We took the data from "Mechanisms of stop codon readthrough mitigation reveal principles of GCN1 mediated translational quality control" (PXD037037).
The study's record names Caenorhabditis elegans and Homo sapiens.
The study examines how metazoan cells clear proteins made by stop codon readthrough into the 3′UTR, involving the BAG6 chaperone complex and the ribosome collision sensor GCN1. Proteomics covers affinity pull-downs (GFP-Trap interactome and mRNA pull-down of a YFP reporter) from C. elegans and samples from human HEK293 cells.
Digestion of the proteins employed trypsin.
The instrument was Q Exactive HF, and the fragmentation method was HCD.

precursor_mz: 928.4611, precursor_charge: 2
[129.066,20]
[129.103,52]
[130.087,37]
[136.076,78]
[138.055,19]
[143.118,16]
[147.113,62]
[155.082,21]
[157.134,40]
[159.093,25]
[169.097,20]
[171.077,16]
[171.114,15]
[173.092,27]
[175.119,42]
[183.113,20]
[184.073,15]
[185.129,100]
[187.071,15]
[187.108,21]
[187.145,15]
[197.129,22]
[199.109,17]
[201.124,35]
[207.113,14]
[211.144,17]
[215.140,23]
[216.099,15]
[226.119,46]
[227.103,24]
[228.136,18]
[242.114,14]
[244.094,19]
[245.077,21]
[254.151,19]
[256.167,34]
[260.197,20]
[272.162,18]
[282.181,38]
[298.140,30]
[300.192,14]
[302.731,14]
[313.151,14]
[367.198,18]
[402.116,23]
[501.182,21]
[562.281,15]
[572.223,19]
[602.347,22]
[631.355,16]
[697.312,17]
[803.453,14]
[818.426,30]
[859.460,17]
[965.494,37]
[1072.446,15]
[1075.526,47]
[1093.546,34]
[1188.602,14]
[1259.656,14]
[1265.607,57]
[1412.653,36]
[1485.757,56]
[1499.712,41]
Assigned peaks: 147.113 -> y1, 260.197 -> y2, 602.347 -> y5, 818.426 -> y7, 965.494 -> y8, 1093.546 -> y10, 1265.607 -> y12, 1412.653 -> y13, 1499.712 -> y14, 185.129 -> b2, 256.167 -> b3, 129.103 -> y1-H2O, 130.087 -> y1-NH3, 1075.526 -> y10-H2O, 157.134 -> a2, 244.094 -> internal DGA
Likeliest peptide: IAATSFGDGAFSENLDIK, very high, 99%
PTMs: none; Precursor mass error: +4.1 ppm; Intensity explained: 39%; Backbone bonds with an ion: 11 of 17; Protein match: Tyrosine-protein kinase receptor ver-3 (ver-3, Q21038); Organism: Caenorhabditis elegans; Measured neutral mass: 1854.908 Da; Order not fixed by the main ion series: I1-A2, G7-D8, G9-A10, S12-E13, N14-D16